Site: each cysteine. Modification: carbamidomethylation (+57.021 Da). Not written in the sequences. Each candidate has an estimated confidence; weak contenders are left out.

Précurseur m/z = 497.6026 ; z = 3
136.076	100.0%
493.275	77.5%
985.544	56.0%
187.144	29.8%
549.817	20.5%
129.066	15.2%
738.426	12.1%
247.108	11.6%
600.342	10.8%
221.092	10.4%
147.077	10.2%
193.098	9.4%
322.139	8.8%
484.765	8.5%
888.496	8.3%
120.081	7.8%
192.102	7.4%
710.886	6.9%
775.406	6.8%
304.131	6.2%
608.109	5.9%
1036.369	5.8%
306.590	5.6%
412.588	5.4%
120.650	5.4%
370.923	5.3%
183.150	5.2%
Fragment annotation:
129.066	b2
136.076	imm Y
147.077	y1
193.098	int(GY-CO)
221.092	int(GY)
304.131	int(GYT-H2O)
322.139	int(GYT)
484.765	y8-NH3²⁺
493.275	y8²⁺
549.817	y9²⁺
600.342	y10²⁺
738.426	int(PLQRKD)
775.406	y6
888.496	y7
985.544	y8
Shortlist:
- AGYTLPLQRKDTQ - 99%
Mods: none
Formula: C65H107N19O21
Calculated monoisotopic mass: 1489.7889 Da
Error: -2.0 ppm
Explained intensity: 78%
Cleavages seen: 7 of 12
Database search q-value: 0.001
Source protein: Ataxin-2-like protein (LOC113495904, A0A7E5VQT9)
Measured neutral mass: 1489.786 Da

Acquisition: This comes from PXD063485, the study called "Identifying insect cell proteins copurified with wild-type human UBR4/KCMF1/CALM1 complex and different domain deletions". Sample organism: Trichoplusia ni. Conditions of this sample: strain: High Five cells; material: purified recombinant human UBR4/KCMF1/CALM1 complex with copurified insect proteins; extract: HisTrap affinity and size-exclusion purification. The peptides result from digestion with Asp-N. Spectra from Orbitrap Exploris 480, fragmentation method HCD.